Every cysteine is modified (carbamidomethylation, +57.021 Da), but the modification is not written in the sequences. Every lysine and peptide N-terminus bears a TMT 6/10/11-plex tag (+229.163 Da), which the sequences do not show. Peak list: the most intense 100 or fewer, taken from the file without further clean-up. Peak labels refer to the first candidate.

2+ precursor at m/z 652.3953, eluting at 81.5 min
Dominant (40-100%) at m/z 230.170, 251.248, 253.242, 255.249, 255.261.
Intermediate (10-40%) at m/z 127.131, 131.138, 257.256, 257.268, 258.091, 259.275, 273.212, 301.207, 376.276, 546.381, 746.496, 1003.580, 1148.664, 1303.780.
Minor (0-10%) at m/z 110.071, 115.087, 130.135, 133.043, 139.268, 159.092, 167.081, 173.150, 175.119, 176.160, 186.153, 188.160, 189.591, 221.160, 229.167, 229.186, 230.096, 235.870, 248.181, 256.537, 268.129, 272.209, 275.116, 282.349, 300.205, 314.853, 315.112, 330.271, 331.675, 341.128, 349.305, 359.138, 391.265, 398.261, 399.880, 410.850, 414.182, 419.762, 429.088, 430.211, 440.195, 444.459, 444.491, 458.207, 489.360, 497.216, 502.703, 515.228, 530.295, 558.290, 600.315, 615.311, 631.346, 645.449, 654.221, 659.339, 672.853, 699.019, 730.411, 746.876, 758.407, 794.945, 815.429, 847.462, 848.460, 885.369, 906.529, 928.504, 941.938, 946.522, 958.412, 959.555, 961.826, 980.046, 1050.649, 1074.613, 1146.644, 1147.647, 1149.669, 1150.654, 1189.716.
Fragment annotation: 376.276 is y1 +K | 489.360 is y2 +I | 546.381 is y3 +G | 645.449 is y4 +V | 746.496 is y5 +T | 906.529 is y6 +C | 1003.580 is y7 +P | 301.207 is b1 +A | 398.261 is b2 +P | 558.290 is b3 +C | 659.339 is b4 +T | 758.407 is b5 +V | 815.429 is b6 +G | 928.504 is b7 +I | 273.212 is a1 | 530.295 is a3 | 631.346 is a4 | 730.411 is a5 | 1303.780 is p | 341.128 is int(PCT-H2O) | 359.138 is int(PCT) | 458.207 is int(PCTV) | 515.228 is int(PCTVG) | 133.043 is immonium C(cam) | 230.170 is cleaved tag | 127.131 is reporter ion | 130.135 is reporter ion | 131.138 is reporter ion
Peptide: APCTVGIK
Confidence: 99%
Lower-ranked matches: none in contention
PTMs: only the fixed ones
Calculated monoisotopic mass: 1302.7735 Da
Bond coverage: 7 of 7
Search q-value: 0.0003
Residues the ladder does not order: none

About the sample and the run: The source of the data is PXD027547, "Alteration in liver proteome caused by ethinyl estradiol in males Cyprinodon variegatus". The sample comes from Cyprinodon variegatus. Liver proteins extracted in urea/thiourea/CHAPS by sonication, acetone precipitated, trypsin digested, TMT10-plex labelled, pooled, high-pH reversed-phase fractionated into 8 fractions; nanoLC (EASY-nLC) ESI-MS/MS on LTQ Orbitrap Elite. Recorded for this sample: run type: fraction series; material: liver; sex: male; TMT mix: 5 ethinyl estradiol 100 ng/L pools and 5 solvent control (DMSO) pools; time: 7 days exposure. The peptides result from digestion with trypsin. The instrument used was LTQ Orbitrap Elite.